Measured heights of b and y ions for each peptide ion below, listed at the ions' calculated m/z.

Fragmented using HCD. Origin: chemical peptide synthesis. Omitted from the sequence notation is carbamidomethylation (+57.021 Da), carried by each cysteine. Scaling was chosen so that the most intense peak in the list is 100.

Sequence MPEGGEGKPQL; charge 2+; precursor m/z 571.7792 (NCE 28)
[1011.511,13] [y10],
[914.458,18] [y9],
[883.398,1] [b9],
[785.415,26] [y8],
[728.394,5] [y7],
[671.372,2] [y6],
[658.250,1] [b7],
[601.229,3] [b6],
[542.330,8] [y5],
[506.259,100] [y10++],
[485.308,1] [y4],
[472.186,1] [b5],
[457.733,1] [y9++],
[415.165,2] [b4],
[358.143,13] [b3],
[357.213,17] [y3],
[260.160,1] [y2],
[229.101,9] [b2],
[132.102,1] [y1]

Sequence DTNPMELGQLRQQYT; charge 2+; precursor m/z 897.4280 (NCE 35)
[1463.731,33] [y12],
[1383.669,2] [b12],
[1366.678,17] [y11],
[1255.610,5] [b11],
[1235.638,46] [y10],
[1106.595,59] [y9],
[993.511,100] [y8],
[936.490,16] [y7],
[808.431,24] [y6],
[695.347,28] [y5],
[688.261,5] [b6],
[559.218,2] [b5],
[428.178,19] [b4],
[331.125,14] [b3],
[283.129,10] [y2],
[217.082,15] [b2],
[120.066,4] [y1]

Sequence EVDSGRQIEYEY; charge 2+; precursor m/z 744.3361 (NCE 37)
[1306.591,4] [b11],
[1259.554,19] [y10],
[1177.548,10] [b10],
[1144.527,12] [y9],
[1057.495,5] [y8],
[1014.485,68] [b9],
[1000.473,1] [y7],
[885.442,18] [b8],
[772.358,23] [b7],
[644.300,24] [b6],
[488.199,1] [b5],
[474.187,2] [y3],
[443.225,1] [b8++],
[431.177,2] [b4],
[386.683,1] [b7++],
[344.145,3] [b3],
[311.124,5] [y2],
[229.118,13] [b2],
[182.081,100] [y1]

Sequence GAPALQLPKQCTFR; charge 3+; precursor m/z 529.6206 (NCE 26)
[936.472,18] [y7],
[729.898,100] [y12++],
[711.324,7] [y5],
[681.372,45] [y11++],
[645.853,51] [y10++],
[589.311,11] [y9++],
[583.266,3] [y4],
[525.282,9] [y8++],
[468.740,18] [y7++],
[410.240,10] [b5],
[226.119,3] [b3],
[175.119,2] [y1],
[129.066,10] [b2]

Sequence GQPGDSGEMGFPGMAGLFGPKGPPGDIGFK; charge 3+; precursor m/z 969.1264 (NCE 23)
[1360.646,52] [y28++],
[1316.700,3] [y13],
[1312.120,7] [y27++],
[1283.609,7] [y26++],
[1226.095,23] [y25++],
[1221.546,3] [b26++],
[1182.579,23] [y24++],
[1169.631,3] [y12],
[1154.069,10] [y23++],
[1112.610,2] [y11],
[1089.547,38] [y22++],
[1063.415,13] [b11],
[1024.027,52] [y21++],
[995.516,16] [y20++],
[921.982,100] [y19++],
[916.346,4] [b10],
[887.462,6] [y9],
[873.456,3] [y18++],
[859.325,13] [b9],
[830.441,3] [y8],
[779.425,4] [y16++],
[743.906,4] [y15++],
[733.388,3] [y7],
[728.285,11] [b8],
[658.854,2] [y13++],
[599.242,4] [b7],
[585.319,4] [y12++],
[556.809,3] [y11++],
[542.221,12] [b6],
[464.287,27] [y4],
[455.188,7] [b5],
[351.203,4] [y3],
[340.162,4] [b4],
[294.181,2] [y2],
[283.140,2] [b3],
[186.087,54] [b2],
[147.113,3] [y1]

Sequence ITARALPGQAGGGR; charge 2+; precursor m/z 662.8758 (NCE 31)
[1150.633,6] [b13],
[1036.590,5] [b11],
[979.568,10] [b10],
[908.531,9] [b9],
[883.474,29] [y10],
[812.437,21] [y9],
[780.473,4] [b8],
[699.353,100] [y8],
[626.398,39] [b6],
[606.334,5] [y13++],
[602.300,5] [y7],
[555.810,8] [y12++],
[545.279,1] [y6],
[520.291,4] [y11++],
[518.799,2] [b11++],
[513.314,7] [b5],
[454.769,4] [b9++],
[442.277,19] [b4],
[417.220,7] [y5],
[406.722,2] [y9++],
[350.180,3] [y8++],
[346.183,3] [y4],
[289.162,1] [y3],
[232.140,2] [y2],
[215.139,10] [b2],
[175.119,15] [y1]

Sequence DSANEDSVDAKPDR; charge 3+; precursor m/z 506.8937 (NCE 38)
[1002.485,26] [y9],
[887.458,30] [y8],
[800.426,28] [y7],
[701.358,62] [y6],
[586.331,45] [y5],
[566.267,10] [y10++],
[515.294,18] [y4],
[501.746,15] [y9++],
[444.233,19] [y8++],
[387.199,97] [y3],
[351.182,13] [y6++],
[258.150,11] [y4++],
[203.066,40] [b2],
[175.119,100] [y1]

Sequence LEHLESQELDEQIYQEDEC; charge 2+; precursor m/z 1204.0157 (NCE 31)
[1727.812,22] [b14],
[1564.749,46] [b13],
[1451.665,83] [b12],
[1323.606,33] [b11],
[1194.564,48] [b10],
[1079.537,58] [b9],
[966.453,61] [b8],
[843.283,19] [y6],
[837.410,23] [b7],
[680.219,16] [y5],
[622.320,57] [b5],
[597.786,19] [b10++],
[552.161,26] [y4],
[493.277,32] [b4],
[380.193,40] [b3],
[308.091,38] [y2],
[179.048,100] [y1]

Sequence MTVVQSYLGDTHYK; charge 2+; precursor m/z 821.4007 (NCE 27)
[1510.754,3] [y13],
[1409.706,9] [y12],
[1332.625,3] [b12],
[1310.638,51] [y11],
[1211.569,75] [y10],
[1094.519,2] [b10],
[1083.510,100] [y9],
[996.479,36] [y8],
[922.470,3] [b8],
[833.415,41] [y7],
[809.386,4] [b7],
[755.880,8] [y13++],
[720.331,56] [y6],
[705.357,15] [y12++],
[663.310,13] [y5],
[655.822,18] [y11++],
[646.323,7] [b6],
[606.288,9] [y10++],
[559.291,8] [b5],
[548.283,25] [y4],
[542.259,2] [y9++],
[447.235,9] [y3],
[431.232,27] [b4],
[332.164,55] [b3],
[310.176,13] [y2],
[233.095,26] [b2],
[147.113,6] [y1]

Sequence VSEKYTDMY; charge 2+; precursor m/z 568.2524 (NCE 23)
[1036.429,41] [y8],
[954.424,96] [b8],
[949.397,31] [y7],
[823.383,71] [b7],
[820.355,9] [y6],
[708.356,8] [b6],
[692.260,2] [y5],
[607.309,4] [b5],
[529.196,2] [y4],
[518.718,2] [y8++],
[477.715,6] [b8++],
[444.245,3] [b4],
[428.149,2] [y3],
[412.195,8] [b7++],
[316.150,1] [b3],
[313.122,17] [y2],
[187.108,17] [b2],
[182.081,100] [y1]

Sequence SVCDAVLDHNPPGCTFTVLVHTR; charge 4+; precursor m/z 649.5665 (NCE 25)
[1111.484,3] [b10],
[1067.547,3] [y19++],
[982.494,5] [y17++],
[972.562,3] [y8],
[868.438,8] [y15++],
[825.494,9] [y7],
[803.719,100] [y21+++],
[750.376,22] [y20+++],
[742.888,23] [y13++],
[724.446,6] [y6],
[712.034,15] [y19+++],
[694.361,6] [y12++],
[688.355,11] [y18+++],
[655.332,16] [y17+++],
[653.298,5] [b12++],
[625.378,33] [y5],
[579.295,8] [y15+++],
[556.245,2] [b10++],
[512.294,11] [y4],
[495.594,6] [y13+++],
[486.785,2] [y8++],
[413.226,8] [y3],
[362.727,2] [y6++],
[347.138,5] [b3],
[313.193,9] [y5++],
[276.167,3] [y2],
[242.154,2] [y6+++],
[187.108,35] [b2],
[175.119,5] [y1]

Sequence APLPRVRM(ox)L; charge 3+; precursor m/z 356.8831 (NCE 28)
[787.461,1] [y6],
[534.307,1] [y4],
[499.302,91] [y8++],
[450.776,65] [y7++],
[435.238,1] [y3],
[394.234,100] [y6++],
[345.708,1] [y5++],
[282.181,1] [b3],
[279.137,1] [y2],
[169.097,6] [b2],
[132.102,1] [y1]

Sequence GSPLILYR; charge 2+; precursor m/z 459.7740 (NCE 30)
[774.487,26] [y6],
[677.434,46] [y5],
[564.350,100] [y4],
[468.282,1] [b5],
[451.266,47] [y3],
[387.747,56] [y6++],
[355.198,4] [b4],
[338.182,10] [y2],
[242.114,4] [b3],
[175.119,9] [y1],
[145.061,6] [b2]